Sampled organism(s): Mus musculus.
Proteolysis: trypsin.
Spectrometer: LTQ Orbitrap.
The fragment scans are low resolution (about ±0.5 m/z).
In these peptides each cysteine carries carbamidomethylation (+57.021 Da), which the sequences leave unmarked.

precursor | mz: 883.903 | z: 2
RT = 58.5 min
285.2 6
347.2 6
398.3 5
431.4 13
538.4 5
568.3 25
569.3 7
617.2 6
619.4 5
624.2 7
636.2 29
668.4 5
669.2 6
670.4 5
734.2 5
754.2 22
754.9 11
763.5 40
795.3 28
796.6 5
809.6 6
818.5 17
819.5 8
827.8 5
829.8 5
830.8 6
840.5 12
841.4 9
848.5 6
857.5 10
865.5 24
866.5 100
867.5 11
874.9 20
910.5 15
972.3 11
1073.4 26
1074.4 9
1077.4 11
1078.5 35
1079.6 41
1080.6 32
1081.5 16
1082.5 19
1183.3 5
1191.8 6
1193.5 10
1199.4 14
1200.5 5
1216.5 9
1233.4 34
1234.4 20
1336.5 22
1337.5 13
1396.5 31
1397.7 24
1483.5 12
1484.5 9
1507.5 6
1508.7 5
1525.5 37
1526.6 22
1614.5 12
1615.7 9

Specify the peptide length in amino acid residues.
Number of residues: 13.

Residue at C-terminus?
Lysine, i.e. K.

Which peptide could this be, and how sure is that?
IQEYCYDNIHFMK(+6) 0.99

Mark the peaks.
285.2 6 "?"
347.2 6 "?"
398.3 5 "y6²⁺"
431.4 13 "?"
538.4 5 "?"
568.3 25 "y4"
569.3 7 "y4 iso1"
617.2 6 "y9²⁺"
619.4 5 "?"
624.2 7 "?"
636.2 29 "?"
668.4 5 "?"
669.2 6 "?"
670.4 5 "?"
734.2 5 "?"
754.2 22 "y11-H2O²⁺"
754.9 11 "?"
763.5 40 "y11²⁺"
795.3 28 "y6"
796.6 5 "?"
809.6 6 "?"
818.5 17 "?"
819.5 8 "?"
827.8 5 "?"
829.8 5 "?"
830.8 6 "?"
840.5 12 "?"
841.4 9 "?"
848.5 6 "?"
857.5 10 "?"
865.5 24 "?"
866.5 100 "?"
867.5 11 "?"
874.9 20 "parent-H2O²⁺"
910.5 15 "y7"
972.3 11 "b7"
1073.4 26 "y8"
1074.4 9 "y8 iso1"
1077.4 11 "?"
1078.5 35 "?"
1079.6 41 "?"
1080.6 32 "?"
1081.5 16 "?"
1082.5 19 "?"
1183.3 5 "?"
1191.8 6 "?"
1193.5 10 "?"
1199.4 14 "b9"
1200.5 5 "b9 iso1"
1216.5 9 "y9-NH3"
1233.4 34 "y9"
1234.4 20 "y9 iso1"
1336.5 22 "b10"
1337.5 13 "b10 iso1"
1396.5 31 "y10"
1397.7 24 "y10 iso1"
1483.5 12 "b11"
1484.5 9 "b11 iso1"
1507.5 6 "y11-H2O"
1508.7 5 "y11-H2O iso1"
1525.5 37 "y11"
1526.6 22 "y11 iso1"
1614.5 12 "b12"
1615.7 9 "?"

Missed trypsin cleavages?
No.

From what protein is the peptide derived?
eIF5-mimic protein 2 (Bzw1, Q9CQC6), residues 345 to 357.